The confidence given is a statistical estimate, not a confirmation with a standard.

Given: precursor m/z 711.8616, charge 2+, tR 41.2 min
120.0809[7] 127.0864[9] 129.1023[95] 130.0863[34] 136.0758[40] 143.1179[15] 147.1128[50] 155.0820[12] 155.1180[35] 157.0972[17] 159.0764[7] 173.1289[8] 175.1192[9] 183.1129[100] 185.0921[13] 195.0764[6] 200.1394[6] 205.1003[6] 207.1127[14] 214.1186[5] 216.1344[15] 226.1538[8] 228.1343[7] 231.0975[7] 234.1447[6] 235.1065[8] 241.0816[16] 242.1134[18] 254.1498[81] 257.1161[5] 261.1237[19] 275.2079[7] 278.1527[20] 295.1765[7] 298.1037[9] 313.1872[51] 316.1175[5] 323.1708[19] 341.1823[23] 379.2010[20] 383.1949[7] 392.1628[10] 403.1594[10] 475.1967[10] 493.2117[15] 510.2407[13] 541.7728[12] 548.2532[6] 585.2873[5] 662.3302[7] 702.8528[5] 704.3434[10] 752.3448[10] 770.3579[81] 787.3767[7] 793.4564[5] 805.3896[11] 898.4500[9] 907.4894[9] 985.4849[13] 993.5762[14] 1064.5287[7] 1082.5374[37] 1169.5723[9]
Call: [Delta:H(2)C(2)]-VGASPSKPYMTMK, probability 85%
Mods: an acetaldehyde adduct on the N-terminus | Mass error: +2.8 ppm | Intensity explained: 76% | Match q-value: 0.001 | From protein: Outer membrane hemin-binding protein A (TDE_2056, Q73L10) | Position in protein: 315-327 | Organism: Treponema denticola
Peak labels: 129.1023 is y1-H2O; 130.0863 is y1-NH3; 136.0758 is Y immonium; 147.1128 is y1; 155.1180 is a2; 157.0972 is int SP-CO; 159.0764 is int AS; 183.1129 is b2; 185.0921 is int SP; 216.1344 is int SK; 226.1538 is a3; 254.1498 is b3; 261.1237 is y2-NH3; 278.1527 is y2; 313.1872 is a4; 323.1708 is b4-H2O; 341.1823 is b4; 379.2010 is y3; 392.1628 is int PYM; 493.2117 is y4-NH3; 510.2407 is y4; 541.7728 is y9++; 585.2873 is y10++; 702.8528 is prec-H2O++; 704.3434 is int PSKPYM; 752.3448 is y6-H2O; 770.3579 is y6; 898.4500 is y7; 985.4849 is y8; 1064.5287 is y9-H2O; 1082.5374 is y9; 1169.5723 is y10

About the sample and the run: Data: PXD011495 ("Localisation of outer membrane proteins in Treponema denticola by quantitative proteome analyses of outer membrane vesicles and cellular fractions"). Species: Treponema denticola ATCC 35405. Experimental condition: strain: ATCC 35405. Cleavage enzyme: trypsin. Spectra were acquired on Q Exactive.